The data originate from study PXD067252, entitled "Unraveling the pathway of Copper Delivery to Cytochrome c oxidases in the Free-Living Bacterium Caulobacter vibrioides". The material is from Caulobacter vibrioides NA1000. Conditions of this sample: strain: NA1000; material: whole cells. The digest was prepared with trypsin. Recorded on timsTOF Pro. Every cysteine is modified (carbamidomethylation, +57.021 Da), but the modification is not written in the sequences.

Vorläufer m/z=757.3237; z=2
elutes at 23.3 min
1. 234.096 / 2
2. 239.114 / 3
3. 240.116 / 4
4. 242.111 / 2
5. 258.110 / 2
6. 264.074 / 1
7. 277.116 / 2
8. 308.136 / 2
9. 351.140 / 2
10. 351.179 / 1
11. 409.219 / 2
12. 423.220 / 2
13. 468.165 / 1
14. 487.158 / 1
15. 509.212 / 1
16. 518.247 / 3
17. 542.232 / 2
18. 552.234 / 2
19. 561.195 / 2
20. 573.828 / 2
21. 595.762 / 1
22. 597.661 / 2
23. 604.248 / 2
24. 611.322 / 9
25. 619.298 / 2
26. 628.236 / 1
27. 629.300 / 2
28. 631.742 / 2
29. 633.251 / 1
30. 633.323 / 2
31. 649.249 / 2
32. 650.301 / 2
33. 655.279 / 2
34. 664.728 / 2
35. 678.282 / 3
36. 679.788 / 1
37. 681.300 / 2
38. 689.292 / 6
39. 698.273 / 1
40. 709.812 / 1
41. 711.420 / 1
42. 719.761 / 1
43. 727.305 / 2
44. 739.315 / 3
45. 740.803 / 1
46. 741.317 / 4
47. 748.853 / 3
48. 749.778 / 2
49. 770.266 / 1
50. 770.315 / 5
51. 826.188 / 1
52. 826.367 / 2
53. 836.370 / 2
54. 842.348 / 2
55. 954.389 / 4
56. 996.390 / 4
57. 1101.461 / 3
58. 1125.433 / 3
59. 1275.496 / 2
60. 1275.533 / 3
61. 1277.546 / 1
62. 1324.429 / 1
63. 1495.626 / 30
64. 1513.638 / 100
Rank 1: HTSSFEFCENGAK
Conf.: 90%
Modified residues: only the fixed ones
Elemental formula: C64H92N18O23S
From protein: NAD-dependent formate dehydrogenase alpha subunit (CCNA_01301, A0A0H3C930)
Order taken from the database: H1-T2, N10-K13
Assignments:
| m/z | ion |
|---|---|
| 518.25 | y5 |
| 678.28 | y6 |
| 954.39 | y8 |
| 1101.46 | y9 |
| 1275.53 | y11 |
| 239.11 | b2 |
| 689.29 | b6 |
| 836.37 | b7 |
| 996.39 | b8 |
| 1125.43 | b9 |
| 679.79 | y12-H2O^2 |
| 308.14 | b3-H2O |
| 542.23 | b5-H2O |
| 1513.64 | precursor |